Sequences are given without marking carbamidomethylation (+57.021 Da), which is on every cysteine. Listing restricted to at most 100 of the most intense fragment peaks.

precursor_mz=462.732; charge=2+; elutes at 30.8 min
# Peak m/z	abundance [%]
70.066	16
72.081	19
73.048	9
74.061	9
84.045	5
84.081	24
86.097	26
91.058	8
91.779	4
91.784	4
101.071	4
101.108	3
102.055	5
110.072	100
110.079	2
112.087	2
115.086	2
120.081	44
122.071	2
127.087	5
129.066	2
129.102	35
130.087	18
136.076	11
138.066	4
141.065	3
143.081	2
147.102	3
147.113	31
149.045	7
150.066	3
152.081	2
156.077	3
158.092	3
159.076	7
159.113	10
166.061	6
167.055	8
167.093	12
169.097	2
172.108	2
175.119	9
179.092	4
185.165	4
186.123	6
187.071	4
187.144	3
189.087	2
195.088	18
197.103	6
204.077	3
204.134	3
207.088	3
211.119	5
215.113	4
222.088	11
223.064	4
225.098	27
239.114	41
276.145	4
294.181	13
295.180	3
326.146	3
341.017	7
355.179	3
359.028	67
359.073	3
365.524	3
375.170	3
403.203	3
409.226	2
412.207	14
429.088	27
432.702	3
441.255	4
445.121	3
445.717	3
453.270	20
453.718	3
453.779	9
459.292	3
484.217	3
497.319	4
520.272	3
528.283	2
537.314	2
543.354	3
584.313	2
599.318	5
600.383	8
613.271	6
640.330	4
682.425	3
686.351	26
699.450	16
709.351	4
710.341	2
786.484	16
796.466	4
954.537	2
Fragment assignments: 147.113 -> y1 +K; 294.181 -> y2 +F; 528.283 -> y4 +SF; 599.318 -> y5 +A; 686.351 -> y6 +S; 412.207 -> y7^2 +H; 239.114 -> b2 +TH; 326.146 -> b3 +S; 484.217 -> b5 +AS; 129.102 -> y1-H2O; 130.087 -> y1-NH3; 403.203 -> y7-H2O^2; 613.271 -> b6-H2O; 74.061 -> a1; 211.119 -> a2; 84.081 -> immonium K-NH3; 101.108 -> immonium K; 110.072 -> immonium H; 120.081 -> immonium F
Best candidate: THSASFFK
Estimated confidence: 0.99
Mods: none
Theoretical neutral mass: 923.4501 Da
Intensity explained: 41%
Bond coverage: 7 of 7
Neutral mass: 923.449 Da
Residues whose order the peaks leave open: none

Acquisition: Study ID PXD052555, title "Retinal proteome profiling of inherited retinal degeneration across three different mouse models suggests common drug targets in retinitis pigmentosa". The analysed material came from Mus musculus. Conditions of this sample: material: retina; genotype: Pde6b rd10 homozygous; health: retinitis pigmentosa model; time: postnatal day 38; setting: dark rearing to postnatal day 28, then cyclic light rearing for 9 days; sex: male. Proteins were digested with trypsin. Spectra from Q Exactive, fragmentation method HCD.